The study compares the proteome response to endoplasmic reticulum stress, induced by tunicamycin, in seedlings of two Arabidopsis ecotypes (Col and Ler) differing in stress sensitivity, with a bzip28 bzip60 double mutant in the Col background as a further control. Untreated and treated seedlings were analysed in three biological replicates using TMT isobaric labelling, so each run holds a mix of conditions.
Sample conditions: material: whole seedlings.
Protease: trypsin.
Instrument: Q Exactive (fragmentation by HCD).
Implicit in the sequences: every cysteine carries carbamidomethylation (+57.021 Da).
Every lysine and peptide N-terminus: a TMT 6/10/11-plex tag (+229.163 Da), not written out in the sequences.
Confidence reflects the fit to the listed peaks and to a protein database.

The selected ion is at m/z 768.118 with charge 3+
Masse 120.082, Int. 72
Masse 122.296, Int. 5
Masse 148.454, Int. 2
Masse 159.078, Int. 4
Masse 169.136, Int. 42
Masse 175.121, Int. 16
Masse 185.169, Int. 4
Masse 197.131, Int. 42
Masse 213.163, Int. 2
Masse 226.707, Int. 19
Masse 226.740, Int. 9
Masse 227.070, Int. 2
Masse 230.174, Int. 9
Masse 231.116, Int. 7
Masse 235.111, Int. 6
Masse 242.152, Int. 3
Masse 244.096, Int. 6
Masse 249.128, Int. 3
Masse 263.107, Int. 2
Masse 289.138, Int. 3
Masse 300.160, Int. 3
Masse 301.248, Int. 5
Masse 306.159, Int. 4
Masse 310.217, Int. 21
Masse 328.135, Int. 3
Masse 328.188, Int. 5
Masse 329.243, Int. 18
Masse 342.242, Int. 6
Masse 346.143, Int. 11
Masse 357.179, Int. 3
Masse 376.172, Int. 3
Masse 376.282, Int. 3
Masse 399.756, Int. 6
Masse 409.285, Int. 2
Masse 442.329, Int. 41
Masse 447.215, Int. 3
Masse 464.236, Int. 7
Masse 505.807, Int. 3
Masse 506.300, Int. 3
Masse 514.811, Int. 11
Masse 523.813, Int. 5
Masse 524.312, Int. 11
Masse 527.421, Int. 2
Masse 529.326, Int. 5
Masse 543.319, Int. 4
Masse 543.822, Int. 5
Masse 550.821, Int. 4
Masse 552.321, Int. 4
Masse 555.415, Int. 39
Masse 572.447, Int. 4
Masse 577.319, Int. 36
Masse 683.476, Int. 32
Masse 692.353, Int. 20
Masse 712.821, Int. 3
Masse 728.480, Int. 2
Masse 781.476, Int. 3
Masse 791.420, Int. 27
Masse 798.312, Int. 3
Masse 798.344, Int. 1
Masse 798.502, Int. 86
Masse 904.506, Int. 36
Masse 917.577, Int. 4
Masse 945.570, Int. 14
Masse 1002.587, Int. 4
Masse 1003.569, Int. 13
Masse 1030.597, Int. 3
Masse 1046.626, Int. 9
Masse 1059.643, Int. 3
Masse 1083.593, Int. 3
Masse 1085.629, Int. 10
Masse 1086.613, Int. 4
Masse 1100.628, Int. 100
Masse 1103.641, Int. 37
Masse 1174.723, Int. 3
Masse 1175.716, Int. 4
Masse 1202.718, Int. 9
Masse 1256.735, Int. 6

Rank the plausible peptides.
VILQDFTGVPVLVDLASMR - 98%

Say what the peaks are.
immonium F = 120.082; int(TG) = 159.078; int(VP-CO) = 169.136; y1 = 175.121; int(VL-CO) = 185.169; int(VP) = 197.131; int(VL) = 213.163; intact tag = 230.174; int(FT-H2O) = 231.116; int(DF-CO) = 235.111; int(LQ) = 242.152; int(QD) = 244.096; int(FT) = 249.128; int(DF) = 263.107; y2-NH3 = 289.138; int(DLA) = 300.160; a1 = 301.248; y2 = 306.159; int(PVL) = 310.217; int(LVD) = 328.188; b1 = 329.243; int(LQD) = 357.179; y3-NH3 = 376.172; int(VPVL) = 409.285; b2 = 442.329; y4-NH3 = 447.215; y4 = 464.236; int(PVLVD) = 524.312; a3 = 527.421; y10^2+ = 550.821; b3 = 555.415; y5 = 577.319; b4 = 683.476; y6 = 692.353; b5-NH3 = 781.476; y7 = 791.420; b5 = 798.502; y8 = 904.506; a6 = 917.577; b6 = 945.570; y9 = 1003.569; b7 = 1046.626; y10-NH3 = 1083.593; b8-H2O = 1085.629; b8-NH3 = 1086.613; y10 = 1100.628; b8 = 1103.641; a9 = 1174.723; a9 isotope = 1175.716; b9 = 1202.718; y12 = 1256.735

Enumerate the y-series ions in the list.
y1, y2, y4, y5, y6, y7, y8, y9, y10 and y12.

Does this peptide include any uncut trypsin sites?
No site was missed.

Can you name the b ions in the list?
b1, b2, b3, b4, b5, b6, b7, b8 and b9.

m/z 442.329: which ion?
The annotation at m/z 442.329 is b2, which stands for the first 2 residues (VI), charge 1+.